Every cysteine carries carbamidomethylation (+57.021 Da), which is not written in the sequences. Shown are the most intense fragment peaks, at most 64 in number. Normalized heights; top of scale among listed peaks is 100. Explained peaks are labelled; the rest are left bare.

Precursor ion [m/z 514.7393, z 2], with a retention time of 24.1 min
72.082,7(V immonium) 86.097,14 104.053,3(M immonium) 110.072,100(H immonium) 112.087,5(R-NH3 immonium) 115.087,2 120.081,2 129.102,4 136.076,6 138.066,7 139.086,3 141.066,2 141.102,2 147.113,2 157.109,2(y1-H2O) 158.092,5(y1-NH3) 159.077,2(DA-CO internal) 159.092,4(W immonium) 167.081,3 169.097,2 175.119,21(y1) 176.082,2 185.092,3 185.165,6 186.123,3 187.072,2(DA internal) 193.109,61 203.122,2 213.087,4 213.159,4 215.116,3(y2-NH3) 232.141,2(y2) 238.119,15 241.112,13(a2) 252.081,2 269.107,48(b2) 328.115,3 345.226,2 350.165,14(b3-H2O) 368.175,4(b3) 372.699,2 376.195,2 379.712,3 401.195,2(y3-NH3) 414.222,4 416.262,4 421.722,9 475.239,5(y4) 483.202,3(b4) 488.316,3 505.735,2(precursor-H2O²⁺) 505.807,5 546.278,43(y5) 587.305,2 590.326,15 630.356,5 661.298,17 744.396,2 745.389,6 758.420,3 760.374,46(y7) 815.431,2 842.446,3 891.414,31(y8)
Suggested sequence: HMVDAGWGR
Confidence: very high, 99%
Modifications: none
Elemental formula: C44H65N15O12S
Calculated monoisotopic mass: 1027.4658 Da
Error: -1.7 ppm
Intensity explained: 60%
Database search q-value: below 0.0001
From protein: Short chain dehydrogenase (FRAAL3460, Q0RK55)
Location: 128-136
Measured neutral mass: 1027.464 Da

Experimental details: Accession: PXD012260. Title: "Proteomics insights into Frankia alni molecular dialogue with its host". Species sampled: Frankia alni ACN14a. The sample: strain: ACN14a. The proteins underwent trypsin digestion. Acquired on Q Exactive.